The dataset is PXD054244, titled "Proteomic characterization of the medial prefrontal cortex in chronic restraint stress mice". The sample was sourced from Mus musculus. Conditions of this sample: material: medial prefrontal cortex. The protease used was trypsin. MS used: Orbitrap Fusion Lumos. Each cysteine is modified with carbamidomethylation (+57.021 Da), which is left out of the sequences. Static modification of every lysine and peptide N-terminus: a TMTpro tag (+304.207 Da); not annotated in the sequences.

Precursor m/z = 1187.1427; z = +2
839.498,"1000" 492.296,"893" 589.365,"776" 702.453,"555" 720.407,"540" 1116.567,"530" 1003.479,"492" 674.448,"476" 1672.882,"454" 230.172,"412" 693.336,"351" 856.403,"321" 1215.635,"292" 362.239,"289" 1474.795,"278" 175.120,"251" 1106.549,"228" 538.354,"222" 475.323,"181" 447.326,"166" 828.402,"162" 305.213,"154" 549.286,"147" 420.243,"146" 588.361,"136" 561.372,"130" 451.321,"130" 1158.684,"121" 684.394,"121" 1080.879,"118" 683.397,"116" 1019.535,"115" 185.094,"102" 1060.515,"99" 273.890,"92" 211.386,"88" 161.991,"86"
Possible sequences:
#1 DEGSYFLVYGVPGFSK (confidence 99%)
PTMs: only the fixed ones | Theoretical neutral mass: 2372.2549 Da | Explained intensity: 35% | Bond coverage: 10 of 15 | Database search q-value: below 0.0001 | Source protein: Acetylcholinesterase (Ache, P21836) | Protein's organism: Mus musculus | Residues whose order the peaks leave open: G3-S4, Y9-V11, P12-F14
Identified fragments: [(305.21, "whole tag"), (420.24, "b1"), (451.32, "y1"), (538.35, "y2"), (549.29, "b2"), (693.34, "b4"), (839.50, "y5"), (856.40, "b5"), (1003.48, "b6"), (1116.57, "b7"), (1215.64, "b8")]
Another precursor seems to contribute: GINLPTPTGLSPSDLDAFVR (2+, m/z 1187.66): y1 175.12, b2 475.32, y4 492.30, b3 589.37, b4 702.45, y6 720.41, y10 1106.55